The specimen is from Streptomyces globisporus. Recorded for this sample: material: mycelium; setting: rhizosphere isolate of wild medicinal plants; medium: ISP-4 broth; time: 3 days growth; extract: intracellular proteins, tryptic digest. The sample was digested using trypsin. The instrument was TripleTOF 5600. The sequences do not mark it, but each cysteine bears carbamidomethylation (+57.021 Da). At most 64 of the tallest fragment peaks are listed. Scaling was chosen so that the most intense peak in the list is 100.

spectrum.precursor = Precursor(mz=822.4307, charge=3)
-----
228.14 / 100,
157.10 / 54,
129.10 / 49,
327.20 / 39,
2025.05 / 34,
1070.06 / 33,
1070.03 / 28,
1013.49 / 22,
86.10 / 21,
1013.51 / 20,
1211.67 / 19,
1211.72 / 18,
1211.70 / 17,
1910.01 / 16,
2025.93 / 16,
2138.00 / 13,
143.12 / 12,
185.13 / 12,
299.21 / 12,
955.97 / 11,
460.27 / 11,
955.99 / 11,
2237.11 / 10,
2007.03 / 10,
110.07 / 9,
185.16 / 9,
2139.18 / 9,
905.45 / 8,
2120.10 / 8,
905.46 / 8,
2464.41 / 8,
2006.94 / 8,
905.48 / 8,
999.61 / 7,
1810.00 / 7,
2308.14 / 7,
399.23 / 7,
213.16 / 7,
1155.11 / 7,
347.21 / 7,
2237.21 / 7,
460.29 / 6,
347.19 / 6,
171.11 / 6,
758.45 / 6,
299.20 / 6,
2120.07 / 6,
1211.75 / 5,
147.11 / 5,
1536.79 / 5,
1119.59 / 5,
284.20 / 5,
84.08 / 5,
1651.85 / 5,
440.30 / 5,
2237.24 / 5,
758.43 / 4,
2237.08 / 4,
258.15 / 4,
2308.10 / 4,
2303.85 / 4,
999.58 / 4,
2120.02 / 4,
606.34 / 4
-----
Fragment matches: 147.11 = y1+ +K | 347.19 = y3+ +AE | 460.27 = y4+ +L | 758.45 = y7+ +GQI | 999.61 = y9+ +LK | 1211.70 = y11+ +PD | 1651.85 = y15+ | 905.46 = y17++ +GT | 955.99 = y18++ +T | 1013.51 = y19++ +D | 1070.06 = y20++ +L | 1119.59 = y21++ +V | 1155.11 = y22++ +A | 157.10 = b1+ +(+43.01)-I | 228.14 = b2+ +A | 327.20 = b3+ +V | 129.10 = a1+ | 299.21 = a3+ | 143.12 = int AV-CO | 171.11 = int AV | 185.13 = int LA | 185.16 = int VL-CO | 213.16 = int VL | 399.23 = int AVLD | 84.08 = imm K-NH3 | 86.10 = imm L/I | 110.07 = imm H
Likeliest peptide: (+43.01)-IAVLDTGTDSTHPDLKGQILAEK
How sure: highly likely, 90%
Runners-up: none close
Modifications: carbamylation on the N-terminus
Chemical formula: C106H177N29O38
Monoisotopic mass: 2464.2809 Da
Intensity explained: 58%
Bond coverage: 13 of 22
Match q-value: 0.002
Measured neutral mass: 2464.270 Da